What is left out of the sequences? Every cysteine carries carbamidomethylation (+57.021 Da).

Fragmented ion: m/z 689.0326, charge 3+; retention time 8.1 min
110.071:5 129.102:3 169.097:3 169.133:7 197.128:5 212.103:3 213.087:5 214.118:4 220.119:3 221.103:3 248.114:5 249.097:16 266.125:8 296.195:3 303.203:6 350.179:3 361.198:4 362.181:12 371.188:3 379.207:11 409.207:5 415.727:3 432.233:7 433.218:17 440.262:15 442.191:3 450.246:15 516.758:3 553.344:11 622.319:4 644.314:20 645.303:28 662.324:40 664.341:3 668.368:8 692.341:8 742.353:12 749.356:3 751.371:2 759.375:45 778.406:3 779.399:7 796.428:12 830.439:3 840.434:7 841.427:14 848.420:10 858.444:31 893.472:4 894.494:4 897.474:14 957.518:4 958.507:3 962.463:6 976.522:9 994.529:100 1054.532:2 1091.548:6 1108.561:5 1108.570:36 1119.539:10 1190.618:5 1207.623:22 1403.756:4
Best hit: QHLAPDPVVNPTQDLHGVK
Confidence: 99%
Modified residues: none | Elemental formula: C91H145N27O28 | Monoisotopic mass: 2064.0752 Da | Explained intensity: 85% | Bonds covered: 14 of 18 | Order not shown by the fragments: Q1-H2, P5-D6, G17-K19
Peak annotations: 994.529 is y9; 759.375 is b7; 662.324 is b6; 1108.570 is y10; 858.444 is b8; 645.303 is b6-NH3; 644.314 is b6-H2O; 433.218 is b4-NH3; 249.097 is b2-NH3; 440.262 is y4; 450.246 is b4; 897.474 is y8; 841.427 is b8-NH3; 796.428 is y7; 362.181 is b3-NH3; 742.353 is b7-NH3; 553.344 is y5; 379.207 is b3; 976.522 is y9-H2O; 668.368 is y6; 266.125 is b2; 432.233 is b4-H2O; 779.399 is y7-NH3; 169.133 is internal PV-CO; 840.434 is b8-H2O; 1091.548 is y10-NH3; 303.203 is y3; 1190.618 is y11-NH3; 409.207 is internal PDPV; 213.087 is internal PD; 248.114 is b2-H2O; 110.071 is Imm-H; 197.128 is internal PV; 214.118 is internal VN; 1403.756 is y13; 957.518 is b9; 622.319 is internal PDPVVN; 361.198 is b3-H2O; 371.188 is b7-H2O^2+; 442.191 is internal PTQD; 129.102 is y1-H2O; 296.195 is internal PVV; 169.097 is internal AP; 212.103 is internal NP; 1054.532 is b10-NH3

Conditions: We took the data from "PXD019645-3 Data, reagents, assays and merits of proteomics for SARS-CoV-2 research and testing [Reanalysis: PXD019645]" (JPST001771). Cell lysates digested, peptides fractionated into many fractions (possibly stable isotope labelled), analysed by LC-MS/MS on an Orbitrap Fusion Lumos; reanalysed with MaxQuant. Conditions of this sample: material: cells. The digestion used trypsin. Tandem mass spectra were obtained on Orbitrap Fusion Lumos.